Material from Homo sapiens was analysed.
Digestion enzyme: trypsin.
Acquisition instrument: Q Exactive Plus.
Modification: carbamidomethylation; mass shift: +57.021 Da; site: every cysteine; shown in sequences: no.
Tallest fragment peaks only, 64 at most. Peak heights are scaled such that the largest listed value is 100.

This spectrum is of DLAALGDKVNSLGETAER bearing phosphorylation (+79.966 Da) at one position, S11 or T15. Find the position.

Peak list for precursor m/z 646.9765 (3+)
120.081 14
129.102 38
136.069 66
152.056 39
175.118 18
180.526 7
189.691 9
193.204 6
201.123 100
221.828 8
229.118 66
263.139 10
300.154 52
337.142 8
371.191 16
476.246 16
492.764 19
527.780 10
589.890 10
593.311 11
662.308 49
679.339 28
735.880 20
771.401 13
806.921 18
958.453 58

Localization to S11 is in line with y4+ at 476.246 and y6+ at 662.308; localization to T15 is not. The peptide is DLAALGDKVNS[Phospho]LGETAER; the site is S11.

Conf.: very strong
Assigned peaks: 175.118 = y1+ | 201.123 = a2+ | 229.118 = b2+ | 300.154 = b3+ | 371.191 = b4+ | 476.246 = y4+ | 593.311 = y11-H3PO4++ | 662.308 = y6+ | 679.339 = y13-H3PO4++ | 735.880 = y14-H3PO4++ | 771.401 = y15-H3PO4++ | 806.921 = y16-H3PO4++ | 958.453 = y9-H3PO4+